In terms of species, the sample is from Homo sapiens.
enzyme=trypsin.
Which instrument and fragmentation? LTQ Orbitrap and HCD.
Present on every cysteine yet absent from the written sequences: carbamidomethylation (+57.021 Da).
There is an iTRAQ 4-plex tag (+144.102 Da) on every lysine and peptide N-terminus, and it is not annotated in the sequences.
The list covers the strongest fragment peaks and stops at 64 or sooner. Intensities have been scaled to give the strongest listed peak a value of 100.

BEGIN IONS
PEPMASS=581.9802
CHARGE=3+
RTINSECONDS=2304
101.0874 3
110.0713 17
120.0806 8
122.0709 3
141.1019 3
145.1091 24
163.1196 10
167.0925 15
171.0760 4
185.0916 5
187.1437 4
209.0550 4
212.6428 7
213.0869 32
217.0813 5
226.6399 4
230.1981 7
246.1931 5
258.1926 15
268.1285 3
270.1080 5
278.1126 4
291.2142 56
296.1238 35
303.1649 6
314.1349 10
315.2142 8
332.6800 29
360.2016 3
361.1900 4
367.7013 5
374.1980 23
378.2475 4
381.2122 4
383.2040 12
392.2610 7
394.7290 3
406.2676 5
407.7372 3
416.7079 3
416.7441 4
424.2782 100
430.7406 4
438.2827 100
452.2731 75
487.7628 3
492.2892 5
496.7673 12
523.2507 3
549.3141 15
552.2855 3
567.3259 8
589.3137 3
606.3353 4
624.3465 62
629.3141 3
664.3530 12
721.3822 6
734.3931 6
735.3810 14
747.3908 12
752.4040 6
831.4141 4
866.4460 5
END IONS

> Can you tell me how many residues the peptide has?
Its length is 13 residues.

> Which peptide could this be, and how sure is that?
LGHPDTLNQGEFK, probability 99%

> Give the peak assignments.
424.2782	a3
438.2827	y2
452.2731	b3
624.3465	y4
291.2142	y1
296.1238	int PDT-H2O
213.0869	int PD
332.6800	b5++
145.1091	cleaved tag
374.1980	b6-H2O++
110.0713	imm H
549.3141	y3-H2O
258.1926	b1
735.3810	y5-NH3
664.3530	b5
496.7673	b8++
383.2040	b6++
747.3908	b6-H2O
314.1349	int PDT
120.0806	imm F
315.2142	b2
567.3259	y3
230.1981	a1
752.4040	y5
734.3931	y5-H2O
185.0916	int PD-CO
866.4460	y6
367.7013	y5-H2O++
217.0813	int DT
430.7406	b7-H2O++
226.6399	b3++
606.3353	y4-H2O
487.7628	b8-H2O++
552.2855	b9-NH3++

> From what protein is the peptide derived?
Protein S100-A9 (S100A9, P06702), residues 26 to 38.

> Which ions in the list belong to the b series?
b1, b2, b3, b5, b6 and b8.

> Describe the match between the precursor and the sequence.
Theory gives m/z 581.9804; the error is then -0.4 ppm.

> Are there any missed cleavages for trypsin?
None.